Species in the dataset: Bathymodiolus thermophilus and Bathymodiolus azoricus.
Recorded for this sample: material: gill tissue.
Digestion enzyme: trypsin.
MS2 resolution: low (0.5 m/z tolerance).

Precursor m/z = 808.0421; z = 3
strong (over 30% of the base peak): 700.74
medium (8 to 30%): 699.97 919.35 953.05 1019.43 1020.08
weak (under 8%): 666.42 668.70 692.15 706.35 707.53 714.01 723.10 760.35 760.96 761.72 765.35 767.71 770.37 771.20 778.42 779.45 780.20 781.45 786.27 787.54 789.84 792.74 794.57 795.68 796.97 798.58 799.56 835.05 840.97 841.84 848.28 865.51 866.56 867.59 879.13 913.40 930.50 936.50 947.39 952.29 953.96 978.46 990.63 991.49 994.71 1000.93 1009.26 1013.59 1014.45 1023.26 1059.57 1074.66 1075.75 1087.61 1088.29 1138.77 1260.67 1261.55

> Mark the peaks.
y6 = 666.42, y7 = 794.57, y8 = 865.51, y18 2+ = 1023.26, y19 2+ = 1087.61, b12 2+ = 723.10, b13 2+ = 779.45, b15 2+ = 879.13, y8 iso1 = 866.56

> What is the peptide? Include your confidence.
FTEGGFRDWGYQLAQDEFGAK (high)

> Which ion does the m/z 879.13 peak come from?
The ion b15 2+ gives the peak at m/z 879.13; it corresponds to the first 15 residues (FTEGGFRDWGYQLAQ), charge 2+.

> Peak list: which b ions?
b12, b13 and b15.